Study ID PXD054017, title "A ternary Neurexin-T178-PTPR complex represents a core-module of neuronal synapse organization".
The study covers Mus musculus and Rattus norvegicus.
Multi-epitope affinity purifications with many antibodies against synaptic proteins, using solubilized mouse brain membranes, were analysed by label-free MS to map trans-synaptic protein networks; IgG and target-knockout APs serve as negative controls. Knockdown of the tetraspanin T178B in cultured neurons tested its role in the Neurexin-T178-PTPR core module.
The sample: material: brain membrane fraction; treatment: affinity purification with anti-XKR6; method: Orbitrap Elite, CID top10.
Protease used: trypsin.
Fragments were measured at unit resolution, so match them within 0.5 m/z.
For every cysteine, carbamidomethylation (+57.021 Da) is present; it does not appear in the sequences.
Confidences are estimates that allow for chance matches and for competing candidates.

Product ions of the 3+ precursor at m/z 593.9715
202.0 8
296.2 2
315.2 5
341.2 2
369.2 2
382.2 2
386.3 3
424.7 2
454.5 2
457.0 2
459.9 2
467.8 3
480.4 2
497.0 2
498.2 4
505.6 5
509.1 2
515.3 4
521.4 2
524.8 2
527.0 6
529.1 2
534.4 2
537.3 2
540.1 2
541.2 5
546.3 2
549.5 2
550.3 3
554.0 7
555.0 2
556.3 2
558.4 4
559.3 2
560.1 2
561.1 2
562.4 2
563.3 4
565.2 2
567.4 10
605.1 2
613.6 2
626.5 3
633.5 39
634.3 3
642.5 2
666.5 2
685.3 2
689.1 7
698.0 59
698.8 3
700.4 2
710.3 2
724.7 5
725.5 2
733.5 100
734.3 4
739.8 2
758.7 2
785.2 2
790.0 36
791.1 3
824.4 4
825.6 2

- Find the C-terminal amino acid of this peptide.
  It is lysine (K).

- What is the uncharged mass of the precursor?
  1778.893 Da, calculated as (m/z − 1.00728) × 3.

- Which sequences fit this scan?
  SNIAEGGAAGQGAELHAVK (confidence 0.99)

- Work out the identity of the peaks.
  202.0 (b2); 315.2 (b3); 369.2 (b4-NH3); 386.3 (b4); 515.3 (b5); 550.3 (y5-NH3); 567.4 (y5); 605.1 (y13^2); 633.5 (y14^2); 698.0 (y15^2); 733.5 (y16^2); 790.0 (y17^2); 824.4 (y8); 825.6 (y8 M+1)